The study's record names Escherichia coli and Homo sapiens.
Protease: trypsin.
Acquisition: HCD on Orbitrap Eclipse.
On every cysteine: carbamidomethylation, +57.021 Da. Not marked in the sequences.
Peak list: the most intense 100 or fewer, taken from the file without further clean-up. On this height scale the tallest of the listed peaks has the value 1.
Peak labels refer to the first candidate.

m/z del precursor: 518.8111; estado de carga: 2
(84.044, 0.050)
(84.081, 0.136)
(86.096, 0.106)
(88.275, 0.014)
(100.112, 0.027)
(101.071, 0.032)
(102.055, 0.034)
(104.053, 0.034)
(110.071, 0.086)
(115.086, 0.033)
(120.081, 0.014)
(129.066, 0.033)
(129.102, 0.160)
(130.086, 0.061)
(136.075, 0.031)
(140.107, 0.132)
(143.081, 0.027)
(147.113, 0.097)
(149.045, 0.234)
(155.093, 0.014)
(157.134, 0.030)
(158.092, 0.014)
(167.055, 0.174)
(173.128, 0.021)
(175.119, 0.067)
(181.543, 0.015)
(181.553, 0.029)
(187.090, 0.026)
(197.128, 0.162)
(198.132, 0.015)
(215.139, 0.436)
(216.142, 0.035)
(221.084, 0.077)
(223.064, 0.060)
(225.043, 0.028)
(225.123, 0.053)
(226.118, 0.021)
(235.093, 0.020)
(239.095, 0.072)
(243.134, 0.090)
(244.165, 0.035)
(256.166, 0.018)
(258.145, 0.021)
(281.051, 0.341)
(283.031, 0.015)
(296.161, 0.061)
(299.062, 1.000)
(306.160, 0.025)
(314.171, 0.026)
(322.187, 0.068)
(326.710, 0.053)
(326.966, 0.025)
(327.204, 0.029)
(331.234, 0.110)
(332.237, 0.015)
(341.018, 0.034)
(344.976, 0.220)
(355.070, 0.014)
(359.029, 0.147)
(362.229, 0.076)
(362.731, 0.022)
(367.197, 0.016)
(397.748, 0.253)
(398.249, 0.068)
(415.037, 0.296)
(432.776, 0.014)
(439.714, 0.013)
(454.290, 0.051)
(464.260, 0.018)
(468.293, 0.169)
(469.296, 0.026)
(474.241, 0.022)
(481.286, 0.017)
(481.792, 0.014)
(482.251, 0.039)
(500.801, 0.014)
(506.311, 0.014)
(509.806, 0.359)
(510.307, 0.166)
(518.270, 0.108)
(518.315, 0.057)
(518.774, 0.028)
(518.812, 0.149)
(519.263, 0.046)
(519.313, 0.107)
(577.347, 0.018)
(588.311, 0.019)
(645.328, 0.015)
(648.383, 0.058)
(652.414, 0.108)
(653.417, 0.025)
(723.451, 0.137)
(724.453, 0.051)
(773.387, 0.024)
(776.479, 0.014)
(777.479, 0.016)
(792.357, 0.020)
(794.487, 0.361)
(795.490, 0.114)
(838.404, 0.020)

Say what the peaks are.
y1 +K (147.113) | y2 +K[+56.0262] (331.234) | y3 +H (468.293) | y4 +K[+56.0262] (652.414) | y4^2+ (326.710) | y5 +A (723.451) | y5^2+ (362.229) | y6 +A (794.487) | y6^2+ (397.748) | y7^2+ +I (454.290) | b2 +EI (243.134) | b3 +A (314.171) | y1-H2O (129.102) | y1-NH3 (130.086) | b2-H2O (225.123) | b3-H2O (296.161) | b4-H2O (367.197) | a1 (102.055) | a2 (215.139) | precursor-H2O^2+ (509.806) | precursor^2+ (518.812) | int(IAA) (256.166) | int(AAK[+56.0262]) (327.204) | int(AAK[+56.0262]H) (464.260) | int(K[+56.0262]HK[+56.0262]) (506.311) | int(AK[+56.0262]HK[+56.0262]) (577.347) | E-H2O immonium (84.044) | K-NH3 immonium (84.081) | L/I immonium (86.096) | H immonium (110.071) | a2 13C (216.142) | y2 13C (332.237) | y5^2+ 13C (362.731) | y6^2+ 13C (398.249) | y3 13C (469.296) | precursor-H2O^2+ 13C (510.307) | precursor^2+ 13C (519.313) | y4 13C (653.417) | y5 13C (724.453) | y6 13C (795.490)

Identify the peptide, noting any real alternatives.
EIAAK[+56.0262]HK[+56.0262]K
Match confidence: 0.90

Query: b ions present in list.
b2 and b3.